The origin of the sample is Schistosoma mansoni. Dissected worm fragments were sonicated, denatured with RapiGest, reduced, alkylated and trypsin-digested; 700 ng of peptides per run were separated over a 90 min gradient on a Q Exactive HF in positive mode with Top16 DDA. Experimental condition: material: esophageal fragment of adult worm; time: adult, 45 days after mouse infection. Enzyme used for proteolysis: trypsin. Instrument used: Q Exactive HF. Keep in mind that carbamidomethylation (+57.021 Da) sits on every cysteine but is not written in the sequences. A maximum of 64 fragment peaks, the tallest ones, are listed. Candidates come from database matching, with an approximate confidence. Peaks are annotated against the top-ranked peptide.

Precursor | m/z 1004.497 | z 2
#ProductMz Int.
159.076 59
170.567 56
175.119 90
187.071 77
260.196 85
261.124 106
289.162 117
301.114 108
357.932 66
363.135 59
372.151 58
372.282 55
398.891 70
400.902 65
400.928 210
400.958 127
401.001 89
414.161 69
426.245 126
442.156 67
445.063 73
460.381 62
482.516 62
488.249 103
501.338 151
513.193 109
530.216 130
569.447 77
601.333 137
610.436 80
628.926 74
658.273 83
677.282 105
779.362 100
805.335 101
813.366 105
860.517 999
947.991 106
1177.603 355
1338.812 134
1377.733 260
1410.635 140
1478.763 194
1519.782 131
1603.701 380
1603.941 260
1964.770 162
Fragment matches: y_2 +LK at 260.20; y_4 +QI at 501.34; y_7 +PYV at 860.52; y_10 +SDD at 1177.60; y_12 +SI at 1377.73; y_13 +T at 1478.76; b_2 +SA at 159.08; b_6 at 530.22; b_5-NH3 at 442.16; b_6-NH3 at 513.19; b_9-H2O at 813.37; int. GEN at 301.11; int. AGEN at 372.15; int. PYVQ at 488.25; int. PYVQI at 601.33
Rank 1: SAGENATSISDDPYVQILK
Probability: 0.90
Molecular formula: C86H138N22O33
Theoretical neutral mass: 2006.9797 Da
Cleavages seen: 7 of 18
Measured neutral mass: 2006.979 Da
Residues the ladder does not order: S1-A2, G3-A6, S8-I9, S10-D12, P13-V15, Q16-I17, L18-K19